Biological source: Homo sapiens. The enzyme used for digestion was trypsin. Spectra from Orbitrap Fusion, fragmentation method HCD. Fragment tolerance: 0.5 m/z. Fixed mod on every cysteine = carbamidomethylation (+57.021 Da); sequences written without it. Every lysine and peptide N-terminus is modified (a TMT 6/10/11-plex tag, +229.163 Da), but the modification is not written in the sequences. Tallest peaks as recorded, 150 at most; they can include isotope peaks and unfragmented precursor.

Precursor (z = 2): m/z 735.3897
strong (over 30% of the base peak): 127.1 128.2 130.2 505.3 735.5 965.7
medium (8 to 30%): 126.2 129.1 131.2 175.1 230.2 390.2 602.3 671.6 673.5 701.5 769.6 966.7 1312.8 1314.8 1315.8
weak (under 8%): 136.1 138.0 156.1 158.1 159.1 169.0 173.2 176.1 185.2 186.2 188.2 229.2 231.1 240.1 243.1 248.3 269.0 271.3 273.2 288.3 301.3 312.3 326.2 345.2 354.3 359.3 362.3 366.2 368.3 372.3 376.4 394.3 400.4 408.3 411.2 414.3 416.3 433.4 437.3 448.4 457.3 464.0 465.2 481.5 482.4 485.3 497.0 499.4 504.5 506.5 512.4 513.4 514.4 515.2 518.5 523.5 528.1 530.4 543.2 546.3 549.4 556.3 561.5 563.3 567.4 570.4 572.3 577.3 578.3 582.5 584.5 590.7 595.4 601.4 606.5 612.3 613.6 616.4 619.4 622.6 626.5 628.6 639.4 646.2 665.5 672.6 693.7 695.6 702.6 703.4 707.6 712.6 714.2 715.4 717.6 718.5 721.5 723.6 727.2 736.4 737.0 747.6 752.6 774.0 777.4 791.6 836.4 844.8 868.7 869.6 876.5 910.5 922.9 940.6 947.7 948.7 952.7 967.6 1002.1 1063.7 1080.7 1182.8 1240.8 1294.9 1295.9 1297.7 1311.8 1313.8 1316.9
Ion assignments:
| m/z | ion |
|---|---|
| 175.1 | y1 |
| 288.3 | y2 |
| 530.4 | y5 |
| 601.4 | y6 |
| 769.6 | y8 |
| 868.7 | y9 |
| 965.7 | y10 |
| 1080.7 | y11 |
| 390.2 | b1 |
| 505.3 | b2 |
| 602.3 | b3 |
| 701.5 | b4 |
| 869.6 | b6 |
| 940.6 | b7 |
| 1182.8 | b10 |
| 271.3 | y2-NH3 |
| 512.4 | y5-H2O |
| 513.4 | y5-NH3 |
| 752.6 | y8-NH3 |
| 948.7 | y10-NH3 |
| 362.3 | a1 |
| 673.5 | a4 |
| 506.5 | b2 13C |
| 514.4 | y5-NH3 13C |
| 702.6 | b4 13C |
| 966.7 | y10 13C |
What it could be:
1. CDPVPAANGAIR: 99%
PTMs: only the fixed ones | Theoretical neutral mass: 1468.7659 Da | Error: -0.7 ppm | Explained intensity: 34% | From protein: E3 ubiquitin-protein ligase TRIM33 (TRIM33, Q9UPN9) | Location: 447-458 | Protein's organism: Homo sapiens | Neutral mass: 1468.765 Da